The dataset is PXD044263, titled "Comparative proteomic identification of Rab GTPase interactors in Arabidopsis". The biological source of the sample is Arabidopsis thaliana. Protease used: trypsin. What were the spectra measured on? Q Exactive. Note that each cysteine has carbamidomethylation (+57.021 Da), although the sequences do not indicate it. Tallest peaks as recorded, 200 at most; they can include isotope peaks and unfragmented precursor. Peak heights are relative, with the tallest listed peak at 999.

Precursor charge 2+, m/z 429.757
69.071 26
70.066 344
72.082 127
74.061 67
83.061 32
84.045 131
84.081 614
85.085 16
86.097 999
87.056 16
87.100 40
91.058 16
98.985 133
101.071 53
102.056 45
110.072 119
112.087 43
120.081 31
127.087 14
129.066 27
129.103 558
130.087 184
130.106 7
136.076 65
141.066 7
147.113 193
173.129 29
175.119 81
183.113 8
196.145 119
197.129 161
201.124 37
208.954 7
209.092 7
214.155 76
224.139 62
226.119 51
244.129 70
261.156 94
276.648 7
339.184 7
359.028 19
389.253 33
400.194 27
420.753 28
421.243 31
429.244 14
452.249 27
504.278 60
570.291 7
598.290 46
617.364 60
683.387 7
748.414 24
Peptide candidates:
1. QLLDKNK	0.99
Mods: none; Molecular formula: C37H67N11O12; Calculated mass: 857.4971 Da; Share of listed intensity explained: 66%; Backbone bonds with an ion: 5 of 6; Precursor neutral mass: 857.499 Da; Stretches of unproven order: Q1-L2
Annotation: 86.097 is imm. L/I | 84.081 is imm. K-NH3 | 129.103 is y1-H2O+ | 147.113 is y1+ | 130.087 is y1-NH3+ | 84.045 is imm. Q-NH3 | 261.156 is y2+ | 214.155 is a2+ | 244.129 is y2-NH3+ | 224.139 is b2-H2O+ | 617.364 is y5+ | 504.278 is y4+ | 101.071 is a1+ | 87.100 is imm. L/I isotope | 389.253 is y3+ | 421.243 is prec-NH3++ | 420.753 is prec-H2O++ | 452.249 is b4-H2O+ | 87.056 is imm. N | 85.085 is imm. K-NH3 isotope | 130.106 is y1-H2O+ isotope